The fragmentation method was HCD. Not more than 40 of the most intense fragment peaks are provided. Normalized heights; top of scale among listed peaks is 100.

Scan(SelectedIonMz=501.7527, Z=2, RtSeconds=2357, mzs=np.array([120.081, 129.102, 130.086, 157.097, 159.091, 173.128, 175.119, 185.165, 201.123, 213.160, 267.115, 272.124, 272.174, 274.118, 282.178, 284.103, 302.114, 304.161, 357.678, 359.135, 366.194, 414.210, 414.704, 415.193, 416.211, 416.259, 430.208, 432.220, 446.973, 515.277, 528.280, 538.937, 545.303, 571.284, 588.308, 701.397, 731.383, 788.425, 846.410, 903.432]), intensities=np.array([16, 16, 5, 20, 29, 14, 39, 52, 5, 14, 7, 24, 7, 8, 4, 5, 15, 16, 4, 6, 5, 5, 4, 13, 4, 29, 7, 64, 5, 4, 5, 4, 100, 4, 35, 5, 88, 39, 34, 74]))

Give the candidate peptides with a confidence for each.
VGDWLQER - 0.99

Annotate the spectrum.
ion	m/z
y1+	175.119
y2+	304.161
y3+	432.220
y4+	545.303
y5+	731.383
y5++	366.194
y6+	846.410
y7+	903.432
b2+	157.097
b3+	272.124
b5+	571.284
y3-H2O+	414.210
y3-NH3+	415.193
y4-NH3+	528.280
y5-NH3++	357.678
y6-H2O++	414.704
a2+	129.102
internal DW-CO	274.118
internal DW	302.114
internal GDW	359.135
W immonium	159.091

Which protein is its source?
Dual specificity protein kinase CLK2 (CLK2, P49760), residues 155 to 162.